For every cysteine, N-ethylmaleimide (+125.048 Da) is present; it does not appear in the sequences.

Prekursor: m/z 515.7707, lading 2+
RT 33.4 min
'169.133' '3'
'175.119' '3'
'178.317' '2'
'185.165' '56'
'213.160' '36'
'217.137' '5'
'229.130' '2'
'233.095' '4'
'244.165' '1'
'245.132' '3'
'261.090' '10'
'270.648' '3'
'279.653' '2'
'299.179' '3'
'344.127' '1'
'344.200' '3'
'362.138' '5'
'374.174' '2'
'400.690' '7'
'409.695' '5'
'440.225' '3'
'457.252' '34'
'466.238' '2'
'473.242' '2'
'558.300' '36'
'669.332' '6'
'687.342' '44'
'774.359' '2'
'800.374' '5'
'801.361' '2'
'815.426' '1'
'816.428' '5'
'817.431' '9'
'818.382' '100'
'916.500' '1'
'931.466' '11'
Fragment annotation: 175.119 y1 | 457.252 y4 | 229.130 y4++ | 558.300 y5 | 279.653 y5++ | 687.342 y6 | 818.382 y7 | 409.695 y7++ | 931.466 y8 | 466.238 y8++ | 213.160 b2 | 344.200 b3 | 473.242 b4 | 440.225 y4-NH3 | 270.648 y5-H2O++ | 669.332 y6-H2O | 800.374 y7-H2O | 801.361 y7-NH3 | 400.690 y7-H2O++ | 185.165 a2 | 217.137 internal LM-CO | 233.095 internal ME-CO | 245.132 internal LM | 261.090 internal ME | 344.127 internal MET-H2O | 362.138 internal MET | 374.174 internal LME
Rank 1: VLMETPANR (near certain, 99%)
Mods: none | Chemical formula: C43H75N13O14S | Share of listed intensity explained: 93% | Cleavages seen: 6 of 8

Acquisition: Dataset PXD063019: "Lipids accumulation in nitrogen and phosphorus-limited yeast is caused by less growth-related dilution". Organisms in this study: Yarrowia lipolytica and Rhodotorula toruloides. Cleavage enzyme: trypsin. MS2 fragmentation method: HCD.